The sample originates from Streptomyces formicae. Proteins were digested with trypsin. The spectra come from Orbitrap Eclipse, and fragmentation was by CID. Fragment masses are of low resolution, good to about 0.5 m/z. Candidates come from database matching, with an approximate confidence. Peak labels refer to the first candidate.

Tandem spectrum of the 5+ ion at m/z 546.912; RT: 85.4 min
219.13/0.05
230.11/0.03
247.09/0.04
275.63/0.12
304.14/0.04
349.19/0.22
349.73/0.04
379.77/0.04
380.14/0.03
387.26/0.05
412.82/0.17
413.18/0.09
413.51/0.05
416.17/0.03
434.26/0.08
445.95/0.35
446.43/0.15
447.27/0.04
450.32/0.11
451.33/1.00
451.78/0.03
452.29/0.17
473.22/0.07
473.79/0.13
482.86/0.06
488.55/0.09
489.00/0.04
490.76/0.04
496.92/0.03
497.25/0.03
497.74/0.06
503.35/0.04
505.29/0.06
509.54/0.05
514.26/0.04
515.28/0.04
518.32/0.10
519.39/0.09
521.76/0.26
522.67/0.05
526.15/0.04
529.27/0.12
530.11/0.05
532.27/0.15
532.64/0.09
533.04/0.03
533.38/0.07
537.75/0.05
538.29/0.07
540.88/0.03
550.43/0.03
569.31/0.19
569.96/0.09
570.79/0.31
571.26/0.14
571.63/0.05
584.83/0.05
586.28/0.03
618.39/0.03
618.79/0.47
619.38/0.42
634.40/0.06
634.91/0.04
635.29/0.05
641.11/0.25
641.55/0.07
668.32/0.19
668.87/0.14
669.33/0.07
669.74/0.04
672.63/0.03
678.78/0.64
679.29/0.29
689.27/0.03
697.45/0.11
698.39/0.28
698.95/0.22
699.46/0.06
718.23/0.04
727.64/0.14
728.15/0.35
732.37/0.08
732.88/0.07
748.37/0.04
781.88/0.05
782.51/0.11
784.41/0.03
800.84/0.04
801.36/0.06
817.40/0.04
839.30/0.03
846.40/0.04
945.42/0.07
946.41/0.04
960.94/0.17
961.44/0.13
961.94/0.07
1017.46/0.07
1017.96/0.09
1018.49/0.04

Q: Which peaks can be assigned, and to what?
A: y1 +K(tmtpro) at 451.33, y2 +V at 550.43, y2^2+ at 275.63, y3 +F at 697.45, y3^2+ at 349.19, y9^2+ at 698.39, b7^2+ at 569.31, b8^2+ +V at 618.79, b9^2+ +V at 668.32, b14^2+ at 960.94, b15^2+ +I at 1017.96

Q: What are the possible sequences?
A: (tmtpro)-HVEIPEQVVQVNDEIFVK(tmtpro)
Confidence: very high